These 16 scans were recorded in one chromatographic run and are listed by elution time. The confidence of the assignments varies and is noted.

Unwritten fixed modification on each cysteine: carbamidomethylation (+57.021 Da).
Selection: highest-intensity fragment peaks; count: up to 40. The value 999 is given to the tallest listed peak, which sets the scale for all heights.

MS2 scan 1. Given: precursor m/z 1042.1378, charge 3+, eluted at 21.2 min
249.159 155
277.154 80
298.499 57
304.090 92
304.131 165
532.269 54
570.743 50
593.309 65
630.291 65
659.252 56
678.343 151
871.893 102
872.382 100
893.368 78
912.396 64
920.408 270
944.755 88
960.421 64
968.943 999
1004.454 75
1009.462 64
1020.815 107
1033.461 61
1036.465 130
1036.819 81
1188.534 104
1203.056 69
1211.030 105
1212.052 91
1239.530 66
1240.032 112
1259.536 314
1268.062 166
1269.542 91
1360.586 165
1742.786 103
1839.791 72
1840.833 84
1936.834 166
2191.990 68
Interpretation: LYQGQGGP[Oxidation]GGEGAPPPEEKPEEEQDRDEL
Reliability: doubtful
Ions assigned: 532.269 [y4]; 1033.461 [y8]; 1259.536 [y10]; 1742.786 [y14]; 871.893 [y14++]; 1839.791 [y15]; 920.408 [y15++]; 968.943 [y16++]; 1004.454 [y17++]; 1211.030 [y22++]; 1239.530 [y23++]; 1268.062 [y24++]; 1360.586 [y26++]; 277.154 [b2]; 1188.534 [b13]; 960.421 [y16-NH3++]; 630.291 [b6-NH3]; 249.159 [a2]; 1036.465 [precursor-NH3+++]; 678.343 [int. PPPEEK]; 1240.032 [y23++ iso1]

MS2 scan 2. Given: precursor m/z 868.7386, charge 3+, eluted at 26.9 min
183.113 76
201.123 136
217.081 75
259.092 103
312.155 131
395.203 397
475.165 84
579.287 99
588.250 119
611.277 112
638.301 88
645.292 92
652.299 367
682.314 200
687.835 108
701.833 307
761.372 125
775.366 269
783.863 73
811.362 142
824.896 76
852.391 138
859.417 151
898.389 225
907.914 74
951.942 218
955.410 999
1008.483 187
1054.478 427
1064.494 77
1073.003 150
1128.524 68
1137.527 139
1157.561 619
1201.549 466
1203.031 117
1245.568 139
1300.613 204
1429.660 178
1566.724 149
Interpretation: LSEEEIAQHHEVFVGSEATDYGR via the M+1 peak
Reliability: confident
Ions assigned: 395.203 [y3]; 611.277 [y5]; 682.314 [y6]; 811.362 [y7]; 898.389 [y8]; 955.410 [y9]; 1054.478 [y10]; 1201.549 [y11]; 1300.613 [y12]; 1429.660 [y13]; 1566.724 [y14]; 783.863 [y14++]; 852.391 [y15++]; 951.942 [y17++]; 1008.483 [y18++]; 1073.003 [y19++]; 1137.527 [y20++]; 1245.568 [y22++]; 201.123 [b2]; 588.250 [b5]; 652.299 [b11++]; 701.833 [b12++]; 775.366 [b13++]; 824.896 [b14++]; 907.914 [y16-NH3++]; 1064.494 [y19-NH3++]; 1128.524 [y20-H2O++]; 183.113 [b2-H2O]; 312.155 [b3-H2O]; 217.081 [int. SE]; 259.092 [int. EE]; 475.165 [int. SEEE]

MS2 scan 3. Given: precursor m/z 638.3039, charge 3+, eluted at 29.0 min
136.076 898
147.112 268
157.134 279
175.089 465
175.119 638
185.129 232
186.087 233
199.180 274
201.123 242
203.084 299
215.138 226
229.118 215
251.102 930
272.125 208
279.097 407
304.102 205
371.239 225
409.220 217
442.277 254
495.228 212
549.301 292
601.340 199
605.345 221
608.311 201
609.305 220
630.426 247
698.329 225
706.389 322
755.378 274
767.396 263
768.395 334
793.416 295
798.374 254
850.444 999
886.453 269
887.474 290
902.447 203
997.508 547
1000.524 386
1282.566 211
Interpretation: no confident match

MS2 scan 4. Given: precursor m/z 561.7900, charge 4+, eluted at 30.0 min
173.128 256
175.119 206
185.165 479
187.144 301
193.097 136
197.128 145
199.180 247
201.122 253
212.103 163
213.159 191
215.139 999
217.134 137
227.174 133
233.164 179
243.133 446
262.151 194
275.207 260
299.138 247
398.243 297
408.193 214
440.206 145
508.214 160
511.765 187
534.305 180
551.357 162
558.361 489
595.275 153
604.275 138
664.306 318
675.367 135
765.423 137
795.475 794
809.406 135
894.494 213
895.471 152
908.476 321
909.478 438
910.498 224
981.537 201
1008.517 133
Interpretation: LEPNKEVFTGM[Oxidation]ADPFYIKK via the M+1 peak
Reliability: leaning
Close rivals: LEPN[Deamidated]KEVFTGM[Oxidation]ADPFYIKK (doubtful)
Ions assigned, taking the likeliest candidate: 275.207 [y2]; 551.357 [y4]; 795.475 [y6]; 398.243 [y6++]; 910.498 [y7]; 981.537 [y8]; 895.471 [y15++]; 243.133 [b2]; 215.139 [a2]; 408.193 [int. PFY]

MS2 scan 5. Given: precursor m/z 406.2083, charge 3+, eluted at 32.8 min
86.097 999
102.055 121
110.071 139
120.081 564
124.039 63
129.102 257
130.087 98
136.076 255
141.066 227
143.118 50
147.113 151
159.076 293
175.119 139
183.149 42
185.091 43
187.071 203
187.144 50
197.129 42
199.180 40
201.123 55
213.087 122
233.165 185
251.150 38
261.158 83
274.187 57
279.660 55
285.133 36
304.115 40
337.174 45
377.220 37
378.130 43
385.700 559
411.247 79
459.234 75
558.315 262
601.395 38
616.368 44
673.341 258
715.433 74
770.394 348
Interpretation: GEIFPDFHVR
Reliability: confident
Ions assigned: 175.119 [y1]; 274.187 [y2]; 411.247 [y3]; 558.315 [y4]; 279.660 [y4++]; 673.341 [y5]; 337.174 [y5++]; 770.394 [y6]; 385.700 [y6++]; 459.234 [y7++]; 187.071 [b2]; 159.076 [a2]; 185.091 [int. PD-CO]; 213.087 [int. PD]; 233.165 [int. IF-CO]; 261.158 [int. IF]; 285.133 [int. FH]; 86.097 [imm. L/I]; 102.055 [imm. E]; 110.071 [imm. H]; 120.081 [imm. F]

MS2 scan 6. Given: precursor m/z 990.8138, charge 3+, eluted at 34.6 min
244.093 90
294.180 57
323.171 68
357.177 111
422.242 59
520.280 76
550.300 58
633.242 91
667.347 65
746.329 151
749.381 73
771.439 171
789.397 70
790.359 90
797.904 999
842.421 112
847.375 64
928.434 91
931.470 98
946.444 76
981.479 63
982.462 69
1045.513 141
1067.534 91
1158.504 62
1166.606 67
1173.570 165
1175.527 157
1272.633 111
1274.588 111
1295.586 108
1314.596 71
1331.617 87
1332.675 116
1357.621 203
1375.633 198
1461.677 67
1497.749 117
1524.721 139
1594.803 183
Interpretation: SCTFHITVNDVTPPQVQNCPASIVER via the M+1 peak
Reliability: confident
Ions assigned: 771.439 [y7]; 931.470 [y8]; 1045.513 [y9]; 1173.570 [y10]; 1272.633 [y11]; 1497.749 [y13]; 749.381 [y13++]; 1594.803 [y14]; 797.904 [y14++]; 633.242 [b5]; 746.329 [b6]; 847.375 [b7]; 946.444 [b8]; 1175.527 [b10]; 1274.588 [b11]; 1375.633 [b12]; 789.397 [y14-NH3++]; 928.434 [b8-H2O]; 1158.504 [b10-NH3]; 1357.621 [b12-H2O]; 323.171 [int. PPQ]; 422.242 [int. PPQV]; 550.300 [int. PPQVQ]

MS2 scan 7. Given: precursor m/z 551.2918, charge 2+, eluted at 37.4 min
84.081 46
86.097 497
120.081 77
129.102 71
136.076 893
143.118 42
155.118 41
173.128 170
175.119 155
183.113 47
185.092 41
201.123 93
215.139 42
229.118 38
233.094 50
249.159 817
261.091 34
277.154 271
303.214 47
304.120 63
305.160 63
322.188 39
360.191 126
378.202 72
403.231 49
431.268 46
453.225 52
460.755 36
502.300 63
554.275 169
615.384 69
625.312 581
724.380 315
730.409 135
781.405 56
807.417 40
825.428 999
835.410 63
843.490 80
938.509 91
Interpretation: YLTVATMFR
Reliability: leaning
Ions assigned: 175.119 [y1]; 322.188 [y2]; 453.225 [y3]; 554.275 [y4]; 625.312 [y5]; 724.380 [y6]; 825.428 [y7]; 938.509 [y8]; 277.154 [b2]; 378.202 [b3]; 305.160 [y2-NH3]; 807.417 [y7-H2O]; 460.755 [y8-H2O++]; 360.191 [b3-H2O]; 249.159 [a2]; 173.128 [int. TV-CO]; 183.113 [int. TV-H2O]; 201.123 [int. TV]; 215.139 [int. LT]; 233.094 [int. TM]; 86.097 [imm. L/I]; 120.081 [imm. F]; 136.076 [imm. Y]

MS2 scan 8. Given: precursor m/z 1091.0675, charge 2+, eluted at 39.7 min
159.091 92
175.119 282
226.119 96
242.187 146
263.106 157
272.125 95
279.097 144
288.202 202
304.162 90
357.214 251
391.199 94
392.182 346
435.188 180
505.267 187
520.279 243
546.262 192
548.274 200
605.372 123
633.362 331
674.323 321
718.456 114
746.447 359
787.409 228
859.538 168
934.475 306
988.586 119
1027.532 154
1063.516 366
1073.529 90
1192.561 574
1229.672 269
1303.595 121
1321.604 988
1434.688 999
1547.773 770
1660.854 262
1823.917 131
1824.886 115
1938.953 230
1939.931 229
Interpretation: IKDYLLLEEEFIQNQER via the M+1 peak
Reliability: confident
Ions assigned: 175.119 [y1]; 304.162 [y2]; 546.262 [y4]; 674.323 [y5]; 787.409 [y6]; 934.475 [y7]; 1063.516 [y8]; 1192.561 [y9]; 1321.604 [y10]; 1434.688 [y11]; 1547.773 [y12]; 1660.854 [y13]; 1823.917 [y14]; 1938.953 [y15]; 242.187 [b2]; 357.214 [b3]; 520.279 [b4]; 633.362 [b5]; 746.447 [b6]; 859.538 [b7]; 1303.595 [y10-H2O]; 718.456 [a6]; 279.097 [int. DY]; 392.182 [int. DYL]; 505.267 [int. DYLL]

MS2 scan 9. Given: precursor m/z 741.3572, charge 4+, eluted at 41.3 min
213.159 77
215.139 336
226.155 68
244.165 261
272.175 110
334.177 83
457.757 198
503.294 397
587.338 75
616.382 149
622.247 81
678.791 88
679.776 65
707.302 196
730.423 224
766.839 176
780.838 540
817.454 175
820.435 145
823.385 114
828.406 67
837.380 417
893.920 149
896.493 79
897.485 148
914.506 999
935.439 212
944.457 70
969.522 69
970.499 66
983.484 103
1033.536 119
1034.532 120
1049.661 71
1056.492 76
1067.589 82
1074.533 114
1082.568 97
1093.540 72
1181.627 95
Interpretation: GAGHSFM[Oxidation]WSEHLGFILTCPSNLGTGLR via the M+1 peak
Reliability: leaning
Close rivals: GAGHSFMW[Oxidation]SEHLGFILTCPSNLGTGLR via the M+1 peak (doubtful)
Ions assigned, taking the likeliest candidate: 503.294 [y5]; 616.382 [y6]; 730.423 [y7]; 817.454 [y8]; 914.506 [y9]; 457.757 [y9++]; 1074.533 [y10]; 622.247 [b11++]; 678.791 [b12++]; 707.302 [b13++]; 780.838 [b14++]; 837.380 [b15++]; 893.920 [b16++]; 944.457 [b17++]; 896.493 [y9-H2O]; 897.485 [y9-NH3]; 935.439 [b17-H2O++]; 215.139 [int. LT]

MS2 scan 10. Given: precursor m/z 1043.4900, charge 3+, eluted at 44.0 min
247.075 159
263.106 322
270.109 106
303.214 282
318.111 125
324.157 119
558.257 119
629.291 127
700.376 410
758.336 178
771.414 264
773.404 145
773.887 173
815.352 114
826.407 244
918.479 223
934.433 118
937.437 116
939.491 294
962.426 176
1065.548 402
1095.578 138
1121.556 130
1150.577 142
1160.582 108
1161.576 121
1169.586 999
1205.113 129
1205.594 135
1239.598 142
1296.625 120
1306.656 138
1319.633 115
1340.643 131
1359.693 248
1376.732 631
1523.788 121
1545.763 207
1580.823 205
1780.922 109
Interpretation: MDATANDAPPEYAAEGFPTIFFAPANDKR via the M+1 peak
Reliability: confident
Ions assigned: 303.214 [y2]; 700.376 [y6]; 771.414 [y7]; 918.479 [y8]; 1065.548 [y9]; 1376.732 [y12]; 1523.788 [y13]; 1580.823 [y14]; 1169.586 [y21++]; 1319.633 [y24++]; 247.075 [b2]; 318.111 [b3]; 1160.582 [y21-H2O++]; 324.157 [int. PPE]; 558.257 [int. PPEYA]; 629.291 [int. PPEYAA]

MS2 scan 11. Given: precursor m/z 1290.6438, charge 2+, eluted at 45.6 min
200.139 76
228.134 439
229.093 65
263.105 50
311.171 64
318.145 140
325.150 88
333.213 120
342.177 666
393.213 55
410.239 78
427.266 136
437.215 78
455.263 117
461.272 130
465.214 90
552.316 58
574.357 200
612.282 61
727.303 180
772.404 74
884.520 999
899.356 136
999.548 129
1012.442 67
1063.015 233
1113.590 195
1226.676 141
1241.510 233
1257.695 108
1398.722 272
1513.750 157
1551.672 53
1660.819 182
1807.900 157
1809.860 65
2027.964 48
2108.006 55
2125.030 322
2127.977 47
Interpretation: LNNLPGYFFDGDINDPNVLQSVK via the M+1 peak
Reliability: confident
Ions assigned: 333.213 [y3]; 461.272 [y4]; 574.357 [y5]; 884.520 [y8]; 999.548 [y9]; 1113.590 [y10]; 1226.676 [y11]; 1398.722 [y13]; 1513.750 [y14]; 1660.819 [y15]; 1807.900 [y16]; 2027.964 [y18]; 2125.030 [y19]; 1063.015 [y19++]; 228.134 [b2]; 342.177 [b3]; 455.263 [b4]; 552.316 [b5]; 772.404 [b7]; 2108.006 [y19-NH3]; 325.150 [b3-NH3]; 200.139 [a2]; 427.266 [a4]; 229.093 [int. NN]; 311.171 [int. PNV]; 318.145 [int. PGY]; 465.214 [int. PGYF]; 612.282 [int. PGYFF]

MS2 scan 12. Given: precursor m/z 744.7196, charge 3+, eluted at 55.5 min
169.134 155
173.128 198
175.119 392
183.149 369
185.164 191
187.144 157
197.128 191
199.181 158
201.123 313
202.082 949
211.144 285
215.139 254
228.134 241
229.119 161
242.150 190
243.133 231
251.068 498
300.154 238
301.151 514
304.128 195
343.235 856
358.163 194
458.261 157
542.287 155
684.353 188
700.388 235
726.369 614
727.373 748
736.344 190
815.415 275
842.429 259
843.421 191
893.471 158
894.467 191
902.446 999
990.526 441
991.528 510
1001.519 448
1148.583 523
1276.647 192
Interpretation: SNVLADIELQFVSDELDPVK via the M+1 peak
Reliability: confident
Ions assigned: 343.235 [y3]; 458.261 [y4]; 700.388 [y6]; 815.415 [y7]; 902.446 [y8]; 1001.519 [y9]; 1148.583 [y10]; 1276.647 [y11]; 202.082 [b2]; 301.151 [b3]; 842.429 [b8]; 169.134 [int. PV-CO]; 197.128 [int. PV]; 201.123 [int. DI-CO]; 215.139 [int. IE-CO]; 229.119 [int. DI]; 242.150 [int. LQ]; 243.133 [int. IE]; 300.154 [int. LAD]; 358.163 [int. DIE]

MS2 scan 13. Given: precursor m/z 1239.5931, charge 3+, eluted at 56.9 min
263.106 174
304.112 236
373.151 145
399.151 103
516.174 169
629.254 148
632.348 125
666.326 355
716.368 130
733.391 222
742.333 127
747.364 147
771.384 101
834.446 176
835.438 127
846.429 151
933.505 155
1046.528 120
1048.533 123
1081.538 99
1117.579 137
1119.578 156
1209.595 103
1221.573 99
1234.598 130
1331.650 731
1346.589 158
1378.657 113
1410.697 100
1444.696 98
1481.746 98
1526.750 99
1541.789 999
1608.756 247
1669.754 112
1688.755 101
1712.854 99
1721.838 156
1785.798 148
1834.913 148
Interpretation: GTLFTN[Deamidated]VAQTGDGDFYWEGLPLPDADVTTWLGEK via the M+2 peak
Reliability: tentative
Close rivals: GTLFTNVAQTGDGDFYWEGLPLPDADVTTWLGEK via the M+3 peak (doubtful)
Ions assigned, taking the likeliest candidate: 632.348 [y5]; 733.391 [y6]; 834.446 [y7]; 933.505 [y8]; 1048.533 [y9]; 1119.578 [y10]; 1234.598 [y11]; 1331.650 [y12]; 666.326 [y12++]; 1541.789 [y14]; 771.384 [y14++]; 1688.755 [b16]; 716.368 [b7-H2O]; 263.106 [int. DF]; 373.151 [int. WEG]; 399.151 [int. PDAD]

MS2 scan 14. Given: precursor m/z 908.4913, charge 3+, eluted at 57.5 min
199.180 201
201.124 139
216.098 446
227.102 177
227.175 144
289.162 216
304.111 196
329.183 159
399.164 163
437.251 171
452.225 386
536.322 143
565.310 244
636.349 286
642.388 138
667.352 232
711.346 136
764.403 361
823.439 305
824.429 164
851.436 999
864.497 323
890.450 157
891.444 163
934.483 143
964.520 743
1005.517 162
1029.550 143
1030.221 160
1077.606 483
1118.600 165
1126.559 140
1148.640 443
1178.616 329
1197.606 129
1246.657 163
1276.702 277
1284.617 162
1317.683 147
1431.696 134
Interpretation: TNLPPNKVPWDALQALLSQAIYGGR via the M+1 peak
Reliability: confident
Ions assigned: 289.162 [y3]; 452.225 [y4]; 565.310 [y5]; 636.349 [y6]; 764.403 [y7]; 851.436 [y8]; 964.520 [y9]; 1077.606 [y10]; 1148.640 [y11]; 1276.702 [y12]; 216.098 [b2]; 329.183 [b3]; 864.497 [b8]; 667.352 [b12++]; 823.439 [b15++]; 199.180 [int. LL-CO]; 201.124 [int. LS]; 227.175 [int. LL]; 399.164 [int. PWD]; 437.251 [int. PPNK]; 536.322 [int. PPNKV]; 711.346 [int. PWDALQ]

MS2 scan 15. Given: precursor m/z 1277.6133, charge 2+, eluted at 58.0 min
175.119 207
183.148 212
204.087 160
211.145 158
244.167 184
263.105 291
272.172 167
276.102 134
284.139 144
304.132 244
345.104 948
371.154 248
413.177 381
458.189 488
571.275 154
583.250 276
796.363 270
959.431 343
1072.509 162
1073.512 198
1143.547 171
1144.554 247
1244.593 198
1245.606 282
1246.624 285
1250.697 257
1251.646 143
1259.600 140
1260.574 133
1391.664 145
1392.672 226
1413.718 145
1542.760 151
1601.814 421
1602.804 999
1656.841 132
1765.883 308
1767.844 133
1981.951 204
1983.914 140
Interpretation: DNDLLSEYPLFTAIYNVCFEK via the M+3 peak
Reliability: confident
Ions assigned: 583.250 [y4]; 796.363 [y6]; 959.431 [y7]; 1072.509 [y8]; 1143.547 [y9]; 1244.593 [y10]; 1391.664 [y11]; 1601.814 [y13]; 345.104 [b3]; 458.189 [b4]; 571.275 [b5]; 1073.512 [y8 iso1]; 1144.554 [y9 iso1]; 1245.606 [y10 iso1]; 1392.672 [y11 iso1]; 1602.804 [y13 iso1]

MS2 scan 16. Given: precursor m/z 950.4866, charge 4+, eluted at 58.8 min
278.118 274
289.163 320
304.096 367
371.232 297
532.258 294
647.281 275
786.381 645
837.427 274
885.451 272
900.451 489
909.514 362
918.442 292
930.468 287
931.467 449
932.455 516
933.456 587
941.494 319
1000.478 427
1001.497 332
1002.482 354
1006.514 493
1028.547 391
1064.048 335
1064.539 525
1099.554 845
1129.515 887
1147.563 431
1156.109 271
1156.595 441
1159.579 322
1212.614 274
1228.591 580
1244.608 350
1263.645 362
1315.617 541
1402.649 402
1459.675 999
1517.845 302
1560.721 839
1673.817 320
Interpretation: GTVLLDM[Oxidation]NANNLSQIADLVLDDLVNKNQLDQDNR via the M+1 peak
Reliability: leaning
Ions assigned: 289.163 [y2]; 532.258 [y4]; 647.281 [y5]; 1002.482 [y8]; 1244.608 [y10]; 786.381 [y13++]; 900.451 [y15++]; 1006.514 [y17++]; 1064.048 [y18++]; 1099.554 [y19++]; 1156.109 [y20++]; 1263.645 [y22++]; 371.232 [b4]; 931.467 [b9]; 1147.563 [y20-NH3++]

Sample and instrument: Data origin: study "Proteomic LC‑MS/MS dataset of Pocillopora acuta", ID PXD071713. Sampled organism(s): Pocillopora acuta. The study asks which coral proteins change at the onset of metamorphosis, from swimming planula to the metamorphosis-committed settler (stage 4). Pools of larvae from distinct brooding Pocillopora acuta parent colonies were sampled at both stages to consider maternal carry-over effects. The sample: material: whole larvae (pool of 10); time: stage 4 settler. Cleavage enzyme: trypsin. Spectra were recorded on Q Exactive HF using HCD fragmentation.